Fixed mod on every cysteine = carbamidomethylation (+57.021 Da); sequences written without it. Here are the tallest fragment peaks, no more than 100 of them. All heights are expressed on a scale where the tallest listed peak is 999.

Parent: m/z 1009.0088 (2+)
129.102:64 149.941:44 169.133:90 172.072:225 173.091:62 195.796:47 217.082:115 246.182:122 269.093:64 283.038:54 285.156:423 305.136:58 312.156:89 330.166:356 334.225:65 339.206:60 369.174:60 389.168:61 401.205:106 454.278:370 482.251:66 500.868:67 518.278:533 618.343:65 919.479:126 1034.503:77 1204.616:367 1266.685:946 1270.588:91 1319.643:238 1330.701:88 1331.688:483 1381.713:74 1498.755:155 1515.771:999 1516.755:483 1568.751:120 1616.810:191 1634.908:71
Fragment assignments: 246.182 (y(2)), 919.479 (y(9)), 1034.503 (y(10)), 1204.616 (y(12)), 1319.643 (y(13)), 1515.771 (y(15)), 1616.810 (y(16)), 217.082 (b(2)), 330.166 (b(3)), 401.205 (b(4)), 1498.755 (y(15)-NH3), 312.156 (b(3)-H2O), 369.174 (int(PVN[+0.9840]G))
Top hit: TDIATPVN[+0.9840]GLDSNTNSAVKV
ID confidence: 90%
Modifications: deamidation on N8 | Formula: C84H141N23O34 | Protein match: Cyclin-dependent kinases regulatory subunit (LOC113501813, A0A7E5WDV9) | Protein's organism: Trichoplusia ni | Residues whose order the peaks leave open: T1-D2, P6-V7, G9-L10, S12-V18, K19-V20

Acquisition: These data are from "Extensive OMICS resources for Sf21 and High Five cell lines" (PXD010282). Organisms in this study: Spodoptera frugiperda and Trichoplusia ni. Experimental condition: strain: High Five; material: cells; extract: tryptic peptides, high pH reversed-phase prefractionated; method: MaxQuant Andromeda peak list, HCD FTMS. For digestion, trypsin was used. The peak lists were processed by MaxQuant, which moves fragments of known charge to their 1+ m/z.